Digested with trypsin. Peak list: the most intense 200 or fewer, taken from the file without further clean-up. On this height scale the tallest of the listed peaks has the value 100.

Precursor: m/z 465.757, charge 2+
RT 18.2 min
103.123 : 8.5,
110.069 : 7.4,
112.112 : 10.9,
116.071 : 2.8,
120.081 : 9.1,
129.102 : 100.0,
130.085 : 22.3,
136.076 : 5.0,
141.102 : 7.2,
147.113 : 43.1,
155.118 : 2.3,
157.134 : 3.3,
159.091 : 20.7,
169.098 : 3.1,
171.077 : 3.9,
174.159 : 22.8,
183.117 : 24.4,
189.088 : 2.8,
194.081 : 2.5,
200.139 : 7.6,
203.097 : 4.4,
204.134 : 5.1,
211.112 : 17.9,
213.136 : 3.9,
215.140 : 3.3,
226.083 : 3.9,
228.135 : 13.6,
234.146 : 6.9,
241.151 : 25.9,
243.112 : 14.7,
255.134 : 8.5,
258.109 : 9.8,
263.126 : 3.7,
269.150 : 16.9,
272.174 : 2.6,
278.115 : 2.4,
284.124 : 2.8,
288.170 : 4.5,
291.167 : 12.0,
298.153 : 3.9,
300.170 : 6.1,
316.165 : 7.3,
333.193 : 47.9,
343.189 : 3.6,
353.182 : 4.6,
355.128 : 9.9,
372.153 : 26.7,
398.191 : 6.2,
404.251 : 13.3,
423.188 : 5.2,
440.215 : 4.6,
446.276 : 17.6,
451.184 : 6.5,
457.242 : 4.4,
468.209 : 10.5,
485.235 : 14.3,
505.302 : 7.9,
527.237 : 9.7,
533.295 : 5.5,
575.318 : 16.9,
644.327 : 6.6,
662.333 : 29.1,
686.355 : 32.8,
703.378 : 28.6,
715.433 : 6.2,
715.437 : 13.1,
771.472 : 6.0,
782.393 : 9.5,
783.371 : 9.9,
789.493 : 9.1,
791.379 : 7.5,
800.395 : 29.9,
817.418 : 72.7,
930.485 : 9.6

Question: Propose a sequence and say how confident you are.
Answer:
1. LNQEIWK	near certain

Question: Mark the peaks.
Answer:
147.113 y1
333.193 y2
446.276 y3
575.318 y4
703.378 y5
817.418 y6
228.135 b2
485.235 b4
129.102 y1-H2O
130.085 y1-NH3
316.165 y2-NH3
686.355 y5-NH3
343.189 y5-H2O^2
800.395 y6-NH3
468.209 b4-NH3
200.139 a2
457.242 prec-NH3^2
258.109 internal-QE
272.174 internal-IW-CO
300.170 internal-IW
372.153 internal-NQE
159.091 imm(W)

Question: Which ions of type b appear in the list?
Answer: b2 and b4.

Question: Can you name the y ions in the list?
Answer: y1, y2, y3, y4, y5 and y6.